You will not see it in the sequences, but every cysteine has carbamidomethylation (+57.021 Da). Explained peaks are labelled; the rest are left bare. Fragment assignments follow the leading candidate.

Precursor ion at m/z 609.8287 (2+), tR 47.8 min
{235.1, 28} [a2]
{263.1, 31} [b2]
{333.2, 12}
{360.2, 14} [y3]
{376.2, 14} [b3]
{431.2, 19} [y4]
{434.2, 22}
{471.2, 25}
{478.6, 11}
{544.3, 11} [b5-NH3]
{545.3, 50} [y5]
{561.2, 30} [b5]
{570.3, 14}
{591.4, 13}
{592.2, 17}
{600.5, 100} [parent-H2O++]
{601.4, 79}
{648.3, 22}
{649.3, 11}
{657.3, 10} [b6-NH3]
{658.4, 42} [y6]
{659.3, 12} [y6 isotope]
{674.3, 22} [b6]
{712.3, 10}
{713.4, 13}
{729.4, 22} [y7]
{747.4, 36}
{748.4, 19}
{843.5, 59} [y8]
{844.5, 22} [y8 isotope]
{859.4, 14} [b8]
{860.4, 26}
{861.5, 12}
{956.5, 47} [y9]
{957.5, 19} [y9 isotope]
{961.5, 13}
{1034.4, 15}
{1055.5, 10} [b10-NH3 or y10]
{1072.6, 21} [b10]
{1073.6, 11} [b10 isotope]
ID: M(diox)VINALNANVK, probability 0.90
Modifications: dioxidation on M1 | Explained intensity: 62% | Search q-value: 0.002 | Taxon: Escherichia coli | Measured neutral mass: 1217.643 Da | Residues whose order the peaks leave open: M1-V2, N9-V10

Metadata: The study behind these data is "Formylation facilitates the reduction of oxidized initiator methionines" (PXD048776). The material is from Escherichia coli. Recorded for this sample: method: C18 nanoLC, Orbitrap Fusion Lumos, positive mode, DDA CID. Protease for the digest: trypsin. Which fragmentation method? CID. The fragment scans are low resolution (about ±0.5 m/z).